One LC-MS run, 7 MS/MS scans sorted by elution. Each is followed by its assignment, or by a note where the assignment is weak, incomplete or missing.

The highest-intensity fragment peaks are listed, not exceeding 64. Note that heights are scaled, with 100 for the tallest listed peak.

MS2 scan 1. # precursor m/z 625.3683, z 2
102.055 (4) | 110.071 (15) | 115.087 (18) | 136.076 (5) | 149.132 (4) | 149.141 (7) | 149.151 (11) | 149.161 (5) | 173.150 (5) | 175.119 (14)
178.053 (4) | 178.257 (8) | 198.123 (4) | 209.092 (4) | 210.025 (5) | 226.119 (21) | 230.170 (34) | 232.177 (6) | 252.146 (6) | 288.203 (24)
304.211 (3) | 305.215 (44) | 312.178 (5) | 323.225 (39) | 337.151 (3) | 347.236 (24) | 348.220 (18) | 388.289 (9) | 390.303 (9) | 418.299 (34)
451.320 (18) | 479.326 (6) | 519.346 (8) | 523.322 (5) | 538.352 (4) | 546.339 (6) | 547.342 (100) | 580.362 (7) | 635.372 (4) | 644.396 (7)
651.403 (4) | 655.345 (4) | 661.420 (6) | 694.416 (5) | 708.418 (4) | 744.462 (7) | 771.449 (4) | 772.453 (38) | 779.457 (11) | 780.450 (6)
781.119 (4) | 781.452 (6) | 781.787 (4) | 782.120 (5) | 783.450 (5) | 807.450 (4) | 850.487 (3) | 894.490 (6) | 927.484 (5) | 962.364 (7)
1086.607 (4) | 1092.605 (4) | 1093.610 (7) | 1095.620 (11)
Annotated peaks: none made
Plausible peptides: no reliable match
Measured neutral mass: 1248.722 Da

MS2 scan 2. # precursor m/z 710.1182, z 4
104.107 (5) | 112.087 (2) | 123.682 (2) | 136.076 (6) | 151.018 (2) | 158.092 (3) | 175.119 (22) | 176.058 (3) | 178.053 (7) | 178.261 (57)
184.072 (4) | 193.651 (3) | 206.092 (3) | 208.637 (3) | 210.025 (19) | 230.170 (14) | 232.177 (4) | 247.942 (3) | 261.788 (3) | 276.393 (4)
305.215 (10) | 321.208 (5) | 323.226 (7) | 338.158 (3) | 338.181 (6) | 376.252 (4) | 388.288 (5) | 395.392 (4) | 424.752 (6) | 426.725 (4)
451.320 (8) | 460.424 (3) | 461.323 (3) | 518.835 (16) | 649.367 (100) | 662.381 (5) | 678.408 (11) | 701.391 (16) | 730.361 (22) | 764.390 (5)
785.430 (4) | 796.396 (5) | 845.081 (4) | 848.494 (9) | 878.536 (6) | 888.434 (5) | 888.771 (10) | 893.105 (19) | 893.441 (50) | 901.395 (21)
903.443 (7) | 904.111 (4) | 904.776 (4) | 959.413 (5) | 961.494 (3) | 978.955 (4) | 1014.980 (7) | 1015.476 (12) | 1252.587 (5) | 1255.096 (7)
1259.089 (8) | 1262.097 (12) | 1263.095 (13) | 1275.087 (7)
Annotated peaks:
- y1 +R, 175.119
- y2 +Y, 338.181
- y5 +PTL, 649.367
- y6 +D, 764.390
- y15^2+, 901.395
- b1 +[TMTpro]-A, 376.252
- b3^2+ +K[TMTpro]I, 461.323
- b4^2+ +D, 518.835
- b9^2+, 785.430
- b14^3+, 730.361
- b16^3+ +PT, 796.396
- b18^3+ +LY, 888.434
- y1-17, 158.092
- b7-18^2+, 662.381
- imm(R-17), 112.087
- imm(Y), 136.076
- whole tag, 305.215
- b18^3+ M+1, 888.771
Plausible peptides:
  [TMTpro]-AK[TMTpro]IDMSSNNGC[Carbamidomethyl]MRDPTLYR (probable)
Modifications: a TMTpro tag on the N-terminus, a TMTpro tag on K2 and carbamidomethylation on C11
Elemental formula: C106[13C]14H199N31[15N]4O37S3
Intensity explained: 39%
Organism: Mus musculus
Measured neutral mass: 2836.444 Da

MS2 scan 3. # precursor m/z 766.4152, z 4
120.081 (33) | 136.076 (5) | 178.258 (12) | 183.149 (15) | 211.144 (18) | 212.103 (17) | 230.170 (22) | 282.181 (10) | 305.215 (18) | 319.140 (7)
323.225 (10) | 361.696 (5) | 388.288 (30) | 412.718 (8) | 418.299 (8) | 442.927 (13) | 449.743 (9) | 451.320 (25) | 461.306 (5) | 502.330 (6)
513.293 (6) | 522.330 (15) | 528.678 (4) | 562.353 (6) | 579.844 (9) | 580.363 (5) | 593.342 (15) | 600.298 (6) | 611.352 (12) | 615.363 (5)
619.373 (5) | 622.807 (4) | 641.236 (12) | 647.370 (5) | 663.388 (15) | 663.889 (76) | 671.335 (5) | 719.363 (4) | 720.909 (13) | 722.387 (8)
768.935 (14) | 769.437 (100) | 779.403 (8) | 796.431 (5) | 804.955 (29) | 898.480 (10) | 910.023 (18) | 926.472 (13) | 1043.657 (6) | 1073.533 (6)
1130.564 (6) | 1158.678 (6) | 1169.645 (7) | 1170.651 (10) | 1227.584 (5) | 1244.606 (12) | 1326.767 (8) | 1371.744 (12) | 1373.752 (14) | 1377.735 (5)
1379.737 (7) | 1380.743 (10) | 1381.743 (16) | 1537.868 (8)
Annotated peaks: none made
Plausible peptides: unidentified
Measured neutral mass: 3061.632 Da

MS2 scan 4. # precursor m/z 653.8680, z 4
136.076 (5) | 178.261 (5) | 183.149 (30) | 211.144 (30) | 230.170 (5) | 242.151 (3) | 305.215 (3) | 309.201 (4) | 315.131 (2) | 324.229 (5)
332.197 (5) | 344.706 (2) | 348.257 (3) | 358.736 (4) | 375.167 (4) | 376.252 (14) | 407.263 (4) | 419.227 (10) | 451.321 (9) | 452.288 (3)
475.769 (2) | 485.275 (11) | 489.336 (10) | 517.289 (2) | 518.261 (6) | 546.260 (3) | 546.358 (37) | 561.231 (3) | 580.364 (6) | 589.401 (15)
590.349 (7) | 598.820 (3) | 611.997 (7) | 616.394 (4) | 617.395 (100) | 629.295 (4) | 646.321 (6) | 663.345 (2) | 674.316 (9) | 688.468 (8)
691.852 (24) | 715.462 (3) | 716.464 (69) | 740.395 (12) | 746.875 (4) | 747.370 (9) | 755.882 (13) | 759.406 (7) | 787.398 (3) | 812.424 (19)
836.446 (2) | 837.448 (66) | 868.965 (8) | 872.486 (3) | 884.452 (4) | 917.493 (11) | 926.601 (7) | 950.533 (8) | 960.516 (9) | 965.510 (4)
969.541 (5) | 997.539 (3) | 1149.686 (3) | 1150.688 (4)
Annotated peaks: none made
Plausible peptides: no peptide assigned
Measured neutral mass: 2611.443 Da

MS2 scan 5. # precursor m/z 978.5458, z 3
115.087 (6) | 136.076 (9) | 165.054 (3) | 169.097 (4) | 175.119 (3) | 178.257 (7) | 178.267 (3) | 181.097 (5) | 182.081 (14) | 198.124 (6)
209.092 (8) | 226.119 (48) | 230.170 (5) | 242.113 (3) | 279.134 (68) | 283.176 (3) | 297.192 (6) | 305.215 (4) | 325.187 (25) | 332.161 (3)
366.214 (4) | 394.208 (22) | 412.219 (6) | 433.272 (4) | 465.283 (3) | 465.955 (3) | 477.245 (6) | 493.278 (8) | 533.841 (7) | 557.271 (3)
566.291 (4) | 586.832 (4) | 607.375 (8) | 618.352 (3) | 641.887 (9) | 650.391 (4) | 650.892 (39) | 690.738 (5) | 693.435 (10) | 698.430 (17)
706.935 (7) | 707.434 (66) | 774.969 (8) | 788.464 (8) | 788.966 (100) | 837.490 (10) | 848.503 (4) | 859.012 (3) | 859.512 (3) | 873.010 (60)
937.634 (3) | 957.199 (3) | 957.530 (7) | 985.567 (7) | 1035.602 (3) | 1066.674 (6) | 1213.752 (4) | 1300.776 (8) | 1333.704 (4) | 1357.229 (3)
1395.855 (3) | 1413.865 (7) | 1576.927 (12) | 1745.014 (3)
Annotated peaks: none made
Plausible peptides: unidentified
Measured neutral mass: 2932.616 Da

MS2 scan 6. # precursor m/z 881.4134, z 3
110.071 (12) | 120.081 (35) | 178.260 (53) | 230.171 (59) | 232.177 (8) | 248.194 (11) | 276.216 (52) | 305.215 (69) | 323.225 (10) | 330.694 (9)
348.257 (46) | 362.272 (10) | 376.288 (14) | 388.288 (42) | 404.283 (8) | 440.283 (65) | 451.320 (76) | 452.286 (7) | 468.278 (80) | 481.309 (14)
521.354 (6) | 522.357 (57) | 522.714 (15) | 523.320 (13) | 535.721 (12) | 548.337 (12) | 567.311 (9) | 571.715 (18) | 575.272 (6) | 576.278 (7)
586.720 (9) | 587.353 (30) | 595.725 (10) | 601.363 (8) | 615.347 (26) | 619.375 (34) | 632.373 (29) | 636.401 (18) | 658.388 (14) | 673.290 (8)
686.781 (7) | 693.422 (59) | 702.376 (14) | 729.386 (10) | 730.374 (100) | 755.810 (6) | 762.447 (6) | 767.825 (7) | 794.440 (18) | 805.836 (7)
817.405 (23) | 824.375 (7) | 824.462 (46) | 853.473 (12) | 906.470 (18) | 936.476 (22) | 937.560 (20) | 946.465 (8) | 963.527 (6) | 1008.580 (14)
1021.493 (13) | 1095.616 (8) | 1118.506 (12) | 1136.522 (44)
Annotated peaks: none made
Plausible peptides: unassigned
Measured neutral mass: 2641.218 Da

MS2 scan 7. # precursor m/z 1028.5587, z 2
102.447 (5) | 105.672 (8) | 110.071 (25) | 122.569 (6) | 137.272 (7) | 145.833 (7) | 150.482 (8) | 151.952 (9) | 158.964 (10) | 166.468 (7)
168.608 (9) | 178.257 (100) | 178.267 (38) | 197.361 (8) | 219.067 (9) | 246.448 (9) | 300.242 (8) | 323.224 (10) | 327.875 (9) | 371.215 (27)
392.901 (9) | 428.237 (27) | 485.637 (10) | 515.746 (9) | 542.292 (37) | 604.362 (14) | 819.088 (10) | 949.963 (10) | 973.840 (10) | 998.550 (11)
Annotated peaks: none made
Plausible peptides: unidentified
Measured neutral mass: 2055.103 Da

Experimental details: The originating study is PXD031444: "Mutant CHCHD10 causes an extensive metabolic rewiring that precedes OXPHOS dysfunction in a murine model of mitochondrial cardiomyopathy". The sample originates from Mus musculus. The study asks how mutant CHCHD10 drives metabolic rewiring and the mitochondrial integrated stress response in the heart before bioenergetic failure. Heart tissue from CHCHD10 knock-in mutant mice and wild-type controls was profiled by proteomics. Conditions of this sample: material: heart. The digestion used trypsin. Instrument: Orbitrap Fusion Lumos, HCD.